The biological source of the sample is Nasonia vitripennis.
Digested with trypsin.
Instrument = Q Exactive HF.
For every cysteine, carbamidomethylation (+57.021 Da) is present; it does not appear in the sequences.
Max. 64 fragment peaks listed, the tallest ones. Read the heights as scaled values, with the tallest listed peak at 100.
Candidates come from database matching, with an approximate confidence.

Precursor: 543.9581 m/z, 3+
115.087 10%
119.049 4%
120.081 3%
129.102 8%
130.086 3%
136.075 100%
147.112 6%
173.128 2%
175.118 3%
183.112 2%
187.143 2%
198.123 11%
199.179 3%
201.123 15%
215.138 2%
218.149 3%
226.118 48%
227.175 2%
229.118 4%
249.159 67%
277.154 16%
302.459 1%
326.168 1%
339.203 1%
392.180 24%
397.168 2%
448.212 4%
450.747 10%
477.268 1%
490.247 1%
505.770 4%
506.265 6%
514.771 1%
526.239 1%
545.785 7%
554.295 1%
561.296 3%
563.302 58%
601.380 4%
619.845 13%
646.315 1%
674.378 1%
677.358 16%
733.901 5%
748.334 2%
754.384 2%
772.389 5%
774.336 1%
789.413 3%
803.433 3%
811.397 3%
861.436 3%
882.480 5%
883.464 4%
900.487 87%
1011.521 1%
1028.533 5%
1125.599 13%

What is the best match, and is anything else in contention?
#1 YLDLPQPSDRVQAK (firm, 99%)

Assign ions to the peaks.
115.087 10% ?
119.049 4% ?
120.081 3% ?
129.102 8% y1-18
130.086 3% y1-17
136.075 100% imm Y
147.112 6% y1
173.128 2% ?
175.118 3% ?
183.112 2% ?
187.143 2% ?
198.123 11% internal-PQ-28
199.179 3% ?
201.123 15% y2-17
215.138 2% ?
218.149 3% y2
226.118 48% internal-PQ
227.175 2% ?
229.118 4% internal-LD
249.159 67% a2
277.154 16% b2
302.459 1% ?
326.168 1% internal-DLP
339.203 1% internal-LPQ
392.180 24% b3
397.168 2% ?
448.212 4% ?
450.747 10% y8^2+
477.268 1% ?
490.247 1% ?
505.770 4% y9-18^2+
506.265 6% y9-17^2+
514.771 1% y9^2+
526.239 1% ?
545.785 7% ?
554.295 1% y10-18^2+
561.296 3% ?
563.302 58% y10^2+
601.380 4% y5
619.845 13% y11^2+
646.315 1% ?
674.378 1% ?
677.358 16% y12^2+
733.901 5% y13^2+
748.334 2% ?
754.384 2% ?
772.389 5% ?
774.336 1% ?
789.413 3% ?
803.433 3% y7
811.397 3% ?
861.436 3% ?
882.480 5% y8-18
883.464 4% y8-17
900.487 87% y8
1011.521 1% y9-17
1028.533 5% ?
1125.599 13% y10

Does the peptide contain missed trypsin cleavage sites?
Uncut after R10; total 1.